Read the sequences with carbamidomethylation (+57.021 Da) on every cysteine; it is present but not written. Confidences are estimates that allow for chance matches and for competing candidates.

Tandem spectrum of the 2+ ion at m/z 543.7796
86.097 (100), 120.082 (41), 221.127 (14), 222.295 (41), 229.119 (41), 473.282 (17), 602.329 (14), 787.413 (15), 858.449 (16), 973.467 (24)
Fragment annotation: y4 (473.282); y5 +E (602.329); y7 +GQ (787.413); y8 +A (858.449); y9 +D (973.467); b2 +ID (229.119); immonium L/I (86.097)
Best candidate: IDAGQEQLGR - 99%
Molecular formula: C44H75N15O17
Calculated monoisotopic mass: 1085.5465 Da
Cleavages seen: 5 of 9
Protein match: Beta-lactamase (A0A1U7PGS7)
Protein's organism: Bacillus subtilis
Neutral mass: 1085.545 Da

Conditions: Sample source (organism): Bacillus subtilis subsp. subtilis str. 168. Digestion was done with trypsin. The experiment used HCD for fragmentation.